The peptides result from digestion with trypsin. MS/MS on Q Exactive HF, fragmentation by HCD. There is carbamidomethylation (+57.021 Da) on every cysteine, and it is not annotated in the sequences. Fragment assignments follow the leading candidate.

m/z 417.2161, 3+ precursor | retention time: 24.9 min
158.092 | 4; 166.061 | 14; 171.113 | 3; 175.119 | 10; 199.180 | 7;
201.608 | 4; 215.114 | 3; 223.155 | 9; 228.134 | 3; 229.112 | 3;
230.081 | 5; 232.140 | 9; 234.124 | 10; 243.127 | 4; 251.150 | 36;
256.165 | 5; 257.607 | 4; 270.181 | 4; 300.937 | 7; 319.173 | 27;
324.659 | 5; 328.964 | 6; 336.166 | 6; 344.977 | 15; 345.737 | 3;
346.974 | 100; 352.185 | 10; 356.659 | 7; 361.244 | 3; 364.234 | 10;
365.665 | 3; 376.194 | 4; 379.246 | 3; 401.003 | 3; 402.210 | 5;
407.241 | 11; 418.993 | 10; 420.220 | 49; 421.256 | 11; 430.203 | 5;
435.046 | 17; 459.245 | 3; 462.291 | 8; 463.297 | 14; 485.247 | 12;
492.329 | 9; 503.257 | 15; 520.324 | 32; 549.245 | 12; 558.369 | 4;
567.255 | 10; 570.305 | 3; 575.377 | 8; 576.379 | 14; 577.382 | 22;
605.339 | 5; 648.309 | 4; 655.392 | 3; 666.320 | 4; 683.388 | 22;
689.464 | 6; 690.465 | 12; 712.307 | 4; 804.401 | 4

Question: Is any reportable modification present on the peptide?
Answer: Yes: oxidation on M7.

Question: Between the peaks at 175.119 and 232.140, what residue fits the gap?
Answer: Peak-to-peak difference 57.021; matches glycine (G), residue mass 57.021.

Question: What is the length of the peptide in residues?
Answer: Number of residues: 11.

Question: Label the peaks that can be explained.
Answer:
y1 175.119
y2 232.140
y3 319.173
y4 420.220
y5 567.255
y6^2+ 365.665
b2 251.150
b3 364.234
b4 421.256
b5 520.324
b6 683.388
y1-NH3 158.092
y2-NH3 215.114
y4-H2O 402.210
y4-H2O^2+ 201.608
y5-CH4SO 503.257
y5-H2O 549.245
y6-CH4SO 666.320
y6-H2O 712.307
y6-H2O^2+ 356.659
a2 223.155
a5 492.329
a6 655.392
LGV internal 270.181
HLGV internal 407.241

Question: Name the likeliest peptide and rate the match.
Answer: IHLGVYM[+15.9949]TSGR, 99%

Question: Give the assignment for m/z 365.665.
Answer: At m/z 365.665: y6^2+, corresponding to the last 6 residues (YMTSGR), charge 2+.

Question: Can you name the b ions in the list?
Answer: b2, b3, b4, b5 and b6.

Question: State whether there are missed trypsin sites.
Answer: Zero.